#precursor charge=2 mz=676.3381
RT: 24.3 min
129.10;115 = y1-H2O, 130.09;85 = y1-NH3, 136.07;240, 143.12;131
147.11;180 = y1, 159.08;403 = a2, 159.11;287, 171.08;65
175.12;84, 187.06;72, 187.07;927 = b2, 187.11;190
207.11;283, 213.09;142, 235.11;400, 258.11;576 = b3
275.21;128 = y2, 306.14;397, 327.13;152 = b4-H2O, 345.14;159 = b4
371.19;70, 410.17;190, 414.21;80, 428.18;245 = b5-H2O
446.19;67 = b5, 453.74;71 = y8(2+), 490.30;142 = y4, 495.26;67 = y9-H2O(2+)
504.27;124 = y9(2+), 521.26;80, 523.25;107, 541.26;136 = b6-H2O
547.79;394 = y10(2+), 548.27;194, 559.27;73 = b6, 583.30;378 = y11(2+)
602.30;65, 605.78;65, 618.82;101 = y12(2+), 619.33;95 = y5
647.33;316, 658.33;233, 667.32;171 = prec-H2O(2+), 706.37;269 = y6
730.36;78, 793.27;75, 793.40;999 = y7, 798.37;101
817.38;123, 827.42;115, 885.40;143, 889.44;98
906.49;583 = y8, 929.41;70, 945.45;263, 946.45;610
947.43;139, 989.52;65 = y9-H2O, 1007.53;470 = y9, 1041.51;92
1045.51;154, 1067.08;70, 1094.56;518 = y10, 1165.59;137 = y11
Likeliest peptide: DAASTLSSESQKK [very strong]
Molecular formula: C54H94N16O24
Monoisotopic mass: 1350.6627 Da
Precursor mass error: -0.8 ppm
Matched intensity: 57%
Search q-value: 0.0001
Protein's organism: Marchantia polymorpha

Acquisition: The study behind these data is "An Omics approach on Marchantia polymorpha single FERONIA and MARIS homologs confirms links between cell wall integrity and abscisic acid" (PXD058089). The sample was taken from Marchantia polymorpha. The study compares Marchantia polymorpha knock-down mutants of the FERONIA homolog (Mpfer-1) and the MARIS homolog (Mpmri-1) with wild-type Tak-1 and Tak-2 by transcriptomics and proteomics. It asks how these cell wall integrity components regulate defense and abscisic acid responses. Conditions of this sample: run type: fraction series; material: thallus with rhizoids; pooled conditions: Tak-1, Tak-2, Mpfer-1, Mpmri-1; extract: strong cation exchange fractionation; fraction: SCX fraction 5. Enzyme used for proteolysis: trypsin. Instrument used: Q Exactive Plus. Fragmentation used: HCD.